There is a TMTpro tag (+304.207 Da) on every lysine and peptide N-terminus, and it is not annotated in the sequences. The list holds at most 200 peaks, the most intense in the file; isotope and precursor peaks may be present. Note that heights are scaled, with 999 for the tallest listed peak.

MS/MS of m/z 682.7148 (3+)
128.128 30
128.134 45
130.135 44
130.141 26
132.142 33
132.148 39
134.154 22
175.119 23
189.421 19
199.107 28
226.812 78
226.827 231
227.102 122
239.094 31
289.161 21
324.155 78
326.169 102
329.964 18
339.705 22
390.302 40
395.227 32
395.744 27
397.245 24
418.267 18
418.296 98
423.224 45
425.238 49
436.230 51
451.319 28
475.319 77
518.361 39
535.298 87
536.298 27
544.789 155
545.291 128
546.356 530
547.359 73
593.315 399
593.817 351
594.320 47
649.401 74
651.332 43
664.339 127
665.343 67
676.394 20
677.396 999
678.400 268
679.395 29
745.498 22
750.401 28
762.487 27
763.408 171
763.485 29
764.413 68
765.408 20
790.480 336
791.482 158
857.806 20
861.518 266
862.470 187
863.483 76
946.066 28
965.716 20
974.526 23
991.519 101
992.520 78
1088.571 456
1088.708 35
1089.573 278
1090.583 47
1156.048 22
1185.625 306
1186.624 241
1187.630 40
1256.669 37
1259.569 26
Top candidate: LGAMIAPPEVVEVFNR
Confidence in the match: 0.99
Elemental formula: C87[13C]7H153N21[15N]2O25S | Precursor error: -3.8 ppm | Intensity explained: 89% | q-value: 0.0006 | Protein match: Histidinol-phosphate aminotransferase (hisC, P60998) | Protein positions: 238-253 | Precursor neutral mass: 2045.123 Da | Order taken from the database: none
Fragment assignments:
677.396  b4
546.356  b3
1088.571  y9
593.315  y10++
593.817  y10++ iso1
790.480  b5
1185.625  y10
1089.573  y9 iso1
678.400  b4 iso1
861.518  b6
1186.624  y10 iso1
862.470  y7
763.408  y6
791.482  b5 iso1
544.789  y9++
545.291  y9++ iso1
664.339  y5
227.102  internal-PE
326.169  internal-PEV
991.519  y8
418.296  b1
535.298  y4
324.155  internal-PPE
992.520  y8 iso1
475.319  b2
649.401  a4
547.359  b3 iso1
764.413  y6 iso1
665.343  y5 iso1
436.230  y3
425.238  internal-PEVV
594.320  y10++ iso2
1090.583  y9 iso2
128.134  tag reporter
423.224  internal-PPEV
130.135  tag reporter
651.332  internal-PPEVVE
1187.630  y10 iso2
390.302  a1
518.361  a3
132.148  tag reporter
1256.669  y11
132.142  tag reporter
128.128  tag reporter
199.107  internal-PE-CO
762.487  a5
536.298  y4 iso1
130.141  tag reporter
175.119  y1
134.154  tag reporter
289.161  y2

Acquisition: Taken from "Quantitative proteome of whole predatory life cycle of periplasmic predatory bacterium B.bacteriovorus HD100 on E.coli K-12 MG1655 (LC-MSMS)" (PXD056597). Sampled organism(s): Bdellovibrio bacteriovorus HD100. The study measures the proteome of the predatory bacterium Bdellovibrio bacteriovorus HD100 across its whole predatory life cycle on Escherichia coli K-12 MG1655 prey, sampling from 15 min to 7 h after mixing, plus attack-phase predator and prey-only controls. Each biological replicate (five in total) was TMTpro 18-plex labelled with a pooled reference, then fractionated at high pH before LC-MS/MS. The sample: strain: HD100 and K-12 MG1655; material: cell pellet; genotype: wild type; medium: Ca/HEPES buffer. Digestion: trypsin. Spectra from Orbitrap Fusion Lumos.